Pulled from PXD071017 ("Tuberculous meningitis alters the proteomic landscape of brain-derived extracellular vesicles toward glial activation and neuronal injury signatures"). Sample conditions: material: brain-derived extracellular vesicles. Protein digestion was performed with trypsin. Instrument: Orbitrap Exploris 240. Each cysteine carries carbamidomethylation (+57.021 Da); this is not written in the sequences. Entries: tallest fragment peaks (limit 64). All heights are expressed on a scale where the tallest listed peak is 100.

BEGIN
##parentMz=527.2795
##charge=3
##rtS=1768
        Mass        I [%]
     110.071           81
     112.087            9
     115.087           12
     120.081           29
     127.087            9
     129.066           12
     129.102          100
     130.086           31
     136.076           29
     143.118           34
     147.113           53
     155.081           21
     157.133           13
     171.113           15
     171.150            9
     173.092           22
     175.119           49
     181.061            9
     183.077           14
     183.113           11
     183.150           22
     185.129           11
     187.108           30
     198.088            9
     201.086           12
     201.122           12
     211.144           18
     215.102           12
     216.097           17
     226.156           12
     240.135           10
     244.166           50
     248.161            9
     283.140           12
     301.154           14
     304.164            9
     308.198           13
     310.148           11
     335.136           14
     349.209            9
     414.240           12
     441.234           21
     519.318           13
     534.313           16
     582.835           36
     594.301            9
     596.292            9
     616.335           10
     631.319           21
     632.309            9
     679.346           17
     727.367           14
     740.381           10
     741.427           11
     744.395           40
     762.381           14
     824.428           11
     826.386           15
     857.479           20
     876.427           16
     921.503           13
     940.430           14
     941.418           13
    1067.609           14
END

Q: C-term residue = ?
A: Lysine, K.

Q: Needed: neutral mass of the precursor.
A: 1578.817 Da = 3 × (m/z − 1.00728).

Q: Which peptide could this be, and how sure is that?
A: EATNPPIIQDEKPK, probability 99%

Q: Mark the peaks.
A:
  147.113 y1
  244.166 y2
  616.335 y5
  744.395 y6
  857.479 y7
  1067.609 y9
  534.313 y9²⁺
  582.835 y10²⁺
  201.086 b2
  129.102 y1-H2O
  130.086 y1-NH3
  226.156 y2-H2O
  727.367 y6-NH3
  183.077 b2-H2O
  173.092 a2
  308.198 internal-PPI

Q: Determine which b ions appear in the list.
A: b2.

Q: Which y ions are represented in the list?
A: y1, y2, y5, y6, y7, y9 and y10.

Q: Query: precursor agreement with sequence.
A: The calculated value is m/z 527.2824, and the resulting error is -5.5 ppm.